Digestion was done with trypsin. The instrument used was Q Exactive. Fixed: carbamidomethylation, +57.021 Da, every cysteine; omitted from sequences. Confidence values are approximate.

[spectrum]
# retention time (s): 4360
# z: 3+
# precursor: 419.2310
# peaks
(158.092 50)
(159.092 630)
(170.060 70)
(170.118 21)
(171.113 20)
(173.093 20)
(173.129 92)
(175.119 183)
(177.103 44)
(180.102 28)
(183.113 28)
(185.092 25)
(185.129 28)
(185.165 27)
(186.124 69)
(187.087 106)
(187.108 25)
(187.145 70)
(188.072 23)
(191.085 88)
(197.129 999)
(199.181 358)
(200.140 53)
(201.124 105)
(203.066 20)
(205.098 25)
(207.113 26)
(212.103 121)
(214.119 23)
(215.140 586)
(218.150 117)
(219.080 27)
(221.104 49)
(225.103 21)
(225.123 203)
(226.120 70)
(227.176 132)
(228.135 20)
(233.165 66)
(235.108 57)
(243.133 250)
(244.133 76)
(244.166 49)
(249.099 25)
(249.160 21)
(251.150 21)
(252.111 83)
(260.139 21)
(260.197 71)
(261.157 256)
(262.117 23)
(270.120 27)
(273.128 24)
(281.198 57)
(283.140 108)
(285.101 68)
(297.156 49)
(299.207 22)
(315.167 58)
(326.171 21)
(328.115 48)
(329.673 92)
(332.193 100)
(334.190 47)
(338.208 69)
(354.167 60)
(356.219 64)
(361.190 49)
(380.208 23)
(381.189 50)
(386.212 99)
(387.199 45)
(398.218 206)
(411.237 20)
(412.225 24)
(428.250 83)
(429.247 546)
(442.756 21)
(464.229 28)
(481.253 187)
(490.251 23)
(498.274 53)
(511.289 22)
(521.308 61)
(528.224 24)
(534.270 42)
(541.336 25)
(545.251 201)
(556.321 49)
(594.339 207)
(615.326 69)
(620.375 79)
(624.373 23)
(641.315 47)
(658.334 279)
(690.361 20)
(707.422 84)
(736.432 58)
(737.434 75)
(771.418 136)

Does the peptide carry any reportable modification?
The answer is yes: oxidation on M7.

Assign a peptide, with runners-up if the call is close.
* ELELLLM(ox)HNK: confident, 99%

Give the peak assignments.
a(2): 215.140
b(2)-H2O: 225.123
b(2): 243.133
y(2)-NH3: 244.133
y(2): 261.157
y(4)++: 273.128
y(5)++: 329.673
internal LEL-H2O: 338.208
b(3)-H2O: 354.167
internal LEL: 356.219
y(3)-H2O: 380.208
y(3)-NH3: 381.189
y(6)++: 386.212
y(3): 398.218
y(7)++: 442.756
y(4)-CH4SO: 481.253
b(8)++: 498.274
y(4)-NH3: 528.224
y(4): 545.251
y(5)-CH4SO: 594.339
y(5)-NH3: 641.315
y(5): 658.334
y(6)-CH4SO: 707.422
y(6): 771.418

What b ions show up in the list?
b2 and b8.